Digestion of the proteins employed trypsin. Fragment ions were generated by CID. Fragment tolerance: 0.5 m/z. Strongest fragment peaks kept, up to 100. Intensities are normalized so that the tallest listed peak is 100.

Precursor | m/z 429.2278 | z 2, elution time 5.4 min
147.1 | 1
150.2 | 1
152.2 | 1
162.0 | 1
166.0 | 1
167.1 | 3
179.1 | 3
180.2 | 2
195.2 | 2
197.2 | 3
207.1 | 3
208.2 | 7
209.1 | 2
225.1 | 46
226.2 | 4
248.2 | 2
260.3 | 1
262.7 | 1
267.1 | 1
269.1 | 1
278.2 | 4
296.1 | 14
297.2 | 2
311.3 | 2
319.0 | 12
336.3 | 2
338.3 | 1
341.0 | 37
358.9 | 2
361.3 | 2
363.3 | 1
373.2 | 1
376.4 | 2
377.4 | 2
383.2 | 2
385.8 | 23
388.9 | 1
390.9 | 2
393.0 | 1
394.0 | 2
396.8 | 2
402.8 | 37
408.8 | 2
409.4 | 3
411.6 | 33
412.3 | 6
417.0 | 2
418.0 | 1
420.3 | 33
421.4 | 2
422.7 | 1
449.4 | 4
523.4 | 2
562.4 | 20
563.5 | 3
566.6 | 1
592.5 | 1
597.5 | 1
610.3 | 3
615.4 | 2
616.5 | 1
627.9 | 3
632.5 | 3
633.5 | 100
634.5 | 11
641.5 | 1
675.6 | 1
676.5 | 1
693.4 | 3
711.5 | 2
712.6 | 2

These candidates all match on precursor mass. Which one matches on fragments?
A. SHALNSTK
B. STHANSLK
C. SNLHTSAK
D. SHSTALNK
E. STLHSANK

SHALNSTK, choice A. Totals of matched b and y ions: 12 for A, 6 for B, 4 for C, 7 for D and 5 for E.

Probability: 0.99
Marked peaks: 633.5 = y6; 225.1 = b2; 420.3 = parent-H2O^2+; 385.8 = y7^2+; 562.4 = y5; 296.1 = b3; 634.5 = y6 13C; 449.4 = y4; 278.2 = b3-H2O; 207.1 = b2-H2O; 610.3 = b6; 197.2 = a2; 693.4 = b7-H2O; 563.5 = y5 13C; 409.4 = b4